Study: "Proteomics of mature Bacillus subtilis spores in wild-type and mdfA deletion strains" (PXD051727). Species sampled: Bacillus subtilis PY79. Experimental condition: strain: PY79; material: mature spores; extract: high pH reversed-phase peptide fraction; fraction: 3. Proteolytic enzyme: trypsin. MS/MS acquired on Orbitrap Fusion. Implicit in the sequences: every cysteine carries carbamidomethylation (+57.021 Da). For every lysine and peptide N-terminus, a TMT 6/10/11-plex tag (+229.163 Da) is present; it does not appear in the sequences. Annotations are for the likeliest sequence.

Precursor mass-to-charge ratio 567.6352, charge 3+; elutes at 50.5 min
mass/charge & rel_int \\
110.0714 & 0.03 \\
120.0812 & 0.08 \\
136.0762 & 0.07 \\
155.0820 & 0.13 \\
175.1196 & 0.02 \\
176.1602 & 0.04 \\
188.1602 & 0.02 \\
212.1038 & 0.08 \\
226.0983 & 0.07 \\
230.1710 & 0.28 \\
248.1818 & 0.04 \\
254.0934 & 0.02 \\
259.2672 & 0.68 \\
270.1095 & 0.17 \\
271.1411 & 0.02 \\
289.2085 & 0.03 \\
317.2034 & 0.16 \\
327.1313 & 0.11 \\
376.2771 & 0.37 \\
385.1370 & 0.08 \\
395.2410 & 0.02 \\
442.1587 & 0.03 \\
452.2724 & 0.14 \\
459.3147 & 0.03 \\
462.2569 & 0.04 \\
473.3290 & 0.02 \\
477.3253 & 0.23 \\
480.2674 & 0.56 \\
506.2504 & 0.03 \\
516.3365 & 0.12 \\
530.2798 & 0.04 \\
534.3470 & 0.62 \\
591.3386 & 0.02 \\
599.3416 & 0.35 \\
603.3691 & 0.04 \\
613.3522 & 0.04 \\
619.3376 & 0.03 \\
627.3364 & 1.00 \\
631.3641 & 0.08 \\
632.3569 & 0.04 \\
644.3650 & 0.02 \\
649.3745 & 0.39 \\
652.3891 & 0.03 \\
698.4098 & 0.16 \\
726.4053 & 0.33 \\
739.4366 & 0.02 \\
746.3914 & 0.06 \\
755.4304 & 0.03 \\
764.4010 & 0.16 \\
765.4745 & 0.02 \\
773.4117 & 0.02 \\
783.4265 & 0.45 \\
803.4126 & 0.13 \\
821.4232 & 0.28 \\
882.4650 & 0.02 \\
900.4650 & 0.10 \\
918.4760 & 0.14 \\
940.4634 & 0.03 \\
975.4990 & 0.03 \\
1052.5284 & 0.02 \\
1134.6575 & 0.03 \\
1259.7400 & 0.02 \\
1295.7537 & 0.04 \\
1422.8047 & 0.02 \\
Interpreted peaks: [(120.0812, "imm(F)"), (136.0762, "imm(Y)"), (155.0820, "internal-GP"), (212.1038, "internal-GPG"), (230.1710, "cleaved tag"), (270.1095, "internal-PGD"), (289.2085, "a1"), (317.2034, "b1"), (327.1313, "internal-GPGD"), (376.2771, "y1"), (385.1370, "internal-PGDN[Deamidated]"), (442.1587, "internal-PGDN[Deamidated]G"), (452.2724, "a2"), (459.3147, "y2-H2O"), (462.2569, "b2-H2O"), (477.3253, "y2"), (480.2674, "b2"), (516.3365, "y3-H2O"), (534.3470, "y3"), (599.3416, "a3"), (627.3364, "b3"), (631.3641, "y4-H2O"), (649.3745, "y4"), (698.4098, "a4"), (726.4053, "b4"), (746.3914, "y5-H2O"), (755.4304, "a5"), (764.4010, "y5"), (783.4265, "b5"), (803.4126, "y6-H2O"), (821.4232, "y6"), (900.4650, "y7-H2O"), (918.4760, "y7"), (975.4990, "y8"), (1052.5284, "b8")]
ID: SYFVGPGDN[Deamidated]GTK
Probability: 0.99
Calculated monoisotopic mass: 1699.8823 Da
Backbone bonds with an ion: 11 of 11
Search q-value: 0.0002
Protein: Non-homologous end joining protein Ku (ku, O34859)
Taxon: Bacillus subtilis